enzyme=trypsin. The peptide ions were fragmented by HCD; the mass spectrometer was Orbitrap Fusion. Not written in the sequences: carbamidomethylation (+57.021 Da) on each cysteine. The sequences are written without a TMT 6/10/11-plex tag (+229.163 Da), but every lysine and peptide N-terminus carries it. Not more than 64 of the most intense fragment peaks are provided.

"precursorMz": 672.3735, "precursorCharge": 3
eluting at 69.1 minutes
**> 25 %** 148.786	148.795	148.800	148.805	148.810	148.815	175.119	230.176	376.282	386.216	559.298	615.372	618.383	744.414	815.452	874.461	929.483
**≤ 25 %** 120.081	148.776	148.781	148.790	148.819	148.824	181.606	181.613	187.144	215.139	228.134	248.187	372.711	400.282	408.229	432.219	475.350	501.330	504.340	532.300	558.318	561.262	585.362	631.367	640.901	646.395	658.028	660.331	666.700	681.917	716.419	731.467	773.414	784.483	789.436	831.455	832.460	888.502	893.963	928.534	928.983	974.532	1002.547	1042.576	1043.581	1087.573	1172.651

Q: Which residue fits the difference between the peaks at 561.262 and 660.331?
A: Observed 99.069, residue mass 99.068, matched to valine (V).

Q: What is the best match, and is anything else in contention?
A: GLTNEALNVTLVEAGER (confidence 0.99)

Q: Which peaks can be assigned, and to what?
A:
175.119,y1
400.282,b2
432.219,y4
501.330,b3
561.262,y5
615.372,b4
660.331,y6
666.700,precursor-NH3³⁺
716.419,a5
744.414,b5
773.414,y7
815.452,b6
874.461,y8
928.534,b7
1042.576,b8
1043.581,b8+i
1087.573,y10

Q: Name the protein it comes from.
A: Type II NADH:quinone oxidoreductase (ndh, P00393), residues 203 to 219.

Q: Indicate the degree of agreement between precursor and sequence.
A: +4.4 ppm, based on a calculated m/z of 672.3705.